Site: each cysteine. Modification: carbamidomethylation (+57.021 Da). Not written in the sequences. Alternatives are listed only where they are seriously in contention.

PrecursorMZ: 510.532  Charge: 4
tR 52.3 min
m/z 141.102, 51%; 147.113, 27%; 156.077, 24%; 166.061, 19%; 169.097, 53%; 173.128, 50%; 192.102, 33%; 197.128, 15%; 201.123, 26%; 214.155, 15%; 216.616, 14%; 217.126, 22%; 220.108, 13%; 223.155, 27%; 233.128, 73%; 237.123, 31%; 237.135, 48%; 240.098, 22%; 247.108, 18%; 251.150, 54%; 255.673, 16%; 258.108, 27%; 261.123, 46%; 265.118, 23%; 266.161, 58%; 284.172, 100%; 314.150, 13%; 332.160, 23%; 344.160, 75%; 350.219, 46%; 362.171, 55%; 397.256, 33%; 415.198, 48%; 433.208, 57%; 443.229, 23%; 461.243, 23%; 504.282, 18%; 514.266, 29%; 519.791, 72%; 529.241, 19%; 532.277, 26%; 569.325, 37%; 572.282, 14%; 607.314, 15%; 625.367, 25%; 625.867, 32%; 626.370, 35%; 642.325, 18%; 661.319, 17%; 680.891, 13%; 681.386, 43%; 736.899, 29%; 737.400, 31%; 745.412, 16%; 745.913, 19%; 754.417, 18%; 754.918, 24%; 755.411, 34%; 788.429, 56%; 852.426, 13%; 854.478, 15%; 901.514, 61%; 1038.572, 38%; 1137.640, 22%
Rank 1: APYTVEQIVHLYDLLHK
Est. probability: 99%
Also possible: n/a
PTMs: none; Calculated monoisotopic mass: 2038.0888 Da; Taxon: Acetivibrio thermocellus; Measured neutral mass: 2038.099 Da; Order not fixed by the main ion series: A1-P2
Fragment annotation: a2 141.102, y1 147.113, b2 169.097, int(TV-CO) 173.128, int(TV) 201.123, int(HL-CO) 223.155, int(PY-CO) 233.128, int(YT-CO) 237.123, int(VH) 237.135, int(EQ-H2O) 240.098, int(YT-H2O) 247.108, int(HL) 251.150, y4(2+) 255.673, int(EQ) 258.108, int(PY) 261.123, int(YT) 265.118, y2-H2O 266.161, y2 284.172, b3-H2O 314.150, b3 332.160, int(PYT-H2O) 344.160, int(IVH) 350.219, int(PYT) 362.171, y3 397.256, b4-H2O 415.198, b4 433.208, int(PYTV) 461.243, a5 504.282, b5-H2O 514.266, y8(2+) 519.791, int(HLYD) 529.241, b5 532.277, y9(2+) 569.325, y5 625.367, y10(2+) 625.867, y10(2+) M+1 626.370, b6 661.319, y11-H2O(2+) 680.891, y11-NH3(2+) 681.386, y12-H2O(2+) 745.412, y12-H2O(2+) M+1 745.913, y12(2+) 754.417, y12(2+) M+1 754.918, y6 788.429, y14(2+) 854.478, y7 901.514, y8 1038.572, y9 1137.640

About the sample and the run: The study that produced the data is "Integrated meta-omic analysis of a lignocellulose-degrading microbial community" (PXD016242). Recorded for this sample: organism: SEM1b microbial consortium (Ruminiclostridium thermocellum, Coprothermobacter proteolyticus, Methanothermobacter thermautotrophicus and others); material: cells from culture; medium: spruce cellulose medium; time: 23 h. Protease for the digest: trypsin. The mass spectrometer used was Q Exactive, with HCD as the fragmentation method.